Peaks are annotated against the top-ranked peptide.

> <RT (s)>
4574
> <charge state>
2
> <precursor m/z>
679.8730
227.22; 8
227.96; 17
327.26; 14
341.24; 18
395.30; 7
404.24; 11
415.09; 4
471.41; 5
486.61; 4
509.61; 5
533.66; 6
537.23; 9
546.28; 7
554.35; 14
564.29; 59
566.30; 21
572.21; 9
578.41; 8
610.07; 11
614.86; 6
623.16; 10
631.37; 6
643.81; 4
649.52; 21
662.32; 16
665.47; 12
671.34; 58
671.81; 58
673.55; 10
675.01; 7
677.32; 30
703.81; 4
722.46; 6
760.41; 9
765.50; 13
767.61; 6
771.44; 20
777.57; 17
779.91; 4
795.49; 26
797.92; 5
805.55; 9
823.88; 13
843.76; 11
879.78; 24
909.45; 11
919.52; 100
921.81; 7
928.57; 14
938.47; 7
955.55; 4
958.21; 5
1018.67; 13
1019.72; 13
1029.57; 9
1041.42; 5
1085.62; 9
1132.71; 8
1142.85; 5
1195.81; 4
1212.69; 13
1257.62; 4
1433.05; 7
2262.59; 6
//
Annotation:
- 919.52: y(7)
- 564.29: y(4)
- 671.81: p-NH3++
- 671.34: p-H2O++
- 677.32: y(5)
- 795.49: b(7)
- 566.30: y(9)++
- 341.24: b(3)
- 227.96: b(2)
- 777.57: b(7)-H2O
- 554.35: b(5)
- 1018.67: y(8)
- 1212.69: b(10)
- 665.47: b(6)-NH3
- 404.24: y(3)
- 623.16: y(10)++
- 805.55: y(6)
- 537.23: b(5)-NH3
- 938.47: b(8)-NH3
- 546.28: y(4)-H2O
- 767.61: a(7)
- 955.55: b(8)
Candidates, best first:
* INLVNQIC(cam)EQK | very high, 99%
Mods: carbamidomethylation on C8; Chemical formula: C57H99N17O19S; Monoisotopic mass: 1357.7024 Da; Error: +21.4 ppm; Intensity explained: 58%; Backbone bonds with an ion: 9 of 10; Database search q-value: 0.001; Source protein: Enoyl-CoA hydratase/isomerase family protein (dnm_037080, A0A975GNE1); Protein positions: 176-186; Taxon: Desulfonema magnum; Neutral mass: 1357.731 Da; Order not shown by the fragments: E9-Q10

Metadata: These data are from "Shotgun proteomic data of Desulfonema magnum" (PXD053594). The sample was taken from Desulfonema magnum str. Montpellier. The sample: material: cells; medium: fumarate; extract: whole-cell lysate, in-solution tryptic digest (shotgun). Enzymatic digestion was performed using trypsin. Which instrument? Bruker Daltonics amaZon series. Fragments were measured at unit resolution, so match them within 0.5 m/z.